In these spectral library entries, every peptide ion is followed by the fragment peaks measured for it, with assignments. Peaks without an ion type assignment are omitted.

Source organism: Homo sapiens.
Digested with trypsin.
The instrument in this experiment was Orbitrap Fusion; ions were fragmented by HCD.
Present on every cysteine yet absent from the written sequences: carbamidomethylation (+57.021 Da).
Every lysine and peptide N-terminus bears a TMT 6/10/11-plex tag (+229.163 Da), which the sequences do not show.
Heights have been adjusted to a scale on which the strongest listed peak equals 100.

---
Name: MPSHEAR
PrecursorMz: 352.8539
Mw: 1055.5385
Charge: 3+
mz: [158.092, 175.119, 229.130, 230.170, 246.156, 256.632, 333.217, 361.210, 375.196, 512.260, 517.302, 527.278, 545.289, 581.280, 599.292]
intensity: [22, 65, 6, 100, 25, 13, 16, 45, 25, 11, 10, 6, 20, 5, 5]
label: ["y_1-NH3", "y_1", "y_2-NH3", "tag ion", "y_2", "y_4^2", "a_1", "b_1", "y_3", "y_4", "a_3", "b_3-H2O", "b_3", "y_5-H2O", "y_5"]
Estimated confidence: 99%